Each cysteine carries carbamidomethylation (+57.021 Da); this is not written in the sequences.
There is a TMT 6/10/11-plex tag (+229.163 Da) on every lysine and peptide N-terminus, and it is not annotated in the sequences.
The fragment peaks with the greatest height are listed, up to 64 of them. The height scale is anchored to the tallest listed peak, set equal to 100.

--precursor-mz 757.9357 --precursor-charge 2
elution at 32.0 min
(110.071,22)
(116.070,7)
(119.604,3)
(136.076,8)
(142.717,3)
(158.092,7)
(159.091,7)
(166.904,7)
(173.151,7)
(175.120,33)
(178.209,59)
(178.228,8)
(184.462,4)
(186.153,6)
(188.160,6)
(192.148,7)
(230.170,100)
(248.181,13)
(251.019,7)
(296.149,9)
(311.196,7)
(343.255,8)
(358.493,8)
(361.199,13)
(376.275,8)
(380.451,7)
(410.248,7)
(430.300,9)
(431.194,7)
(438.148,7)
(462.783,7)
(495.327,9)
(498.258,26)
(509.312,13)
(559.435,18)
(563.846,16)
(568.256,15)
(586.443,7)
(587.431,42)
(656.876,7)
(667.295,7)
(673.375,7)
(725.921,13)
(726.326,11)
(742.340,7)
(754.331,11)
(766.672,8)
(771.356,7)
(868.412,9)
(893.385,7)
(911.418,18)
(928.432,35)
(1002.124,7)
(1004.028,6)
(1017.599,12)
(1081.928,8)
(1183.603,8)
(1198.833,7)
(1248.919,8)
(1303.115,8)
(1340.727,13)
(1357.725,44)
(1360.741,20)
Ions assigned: 175.120 y1 | 361.199 y2 | 498.258 y3 | 928.432 y7 | 587.431 b1 | 1017.599 b5 | 509.312 b5(2+) | 1340.727 b7 | 158.092 y1-NH3 | 667.295 y5-NH3 | 911.418 y7-NH3 | 559.435 a1 | 431.194 PFGE internal | 568.256 PFGEH internal | 754.331 PFGEHW internal | 110.071 H immonium | 159.091 W immonium | 230.170 cleaved tag
Top candidate: KPFGEHWR (probable)
Chemical formula: C66[13C]8H109N17[15N]2O15; Mass error: +0.6 ppm; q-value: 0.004

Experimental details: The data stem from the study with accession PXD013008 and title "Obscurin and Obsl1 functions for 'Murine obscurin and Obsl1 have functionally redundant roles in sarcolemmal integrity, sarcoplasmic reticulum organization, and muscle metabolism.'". The sample is from Mus musculus. The sample: run type: fraction series; material: soleus muscle. Cleaved with trypsin. Tandem mass spectra were obtained on LTQ Orbitrap Elite by means of HCD fragmentation.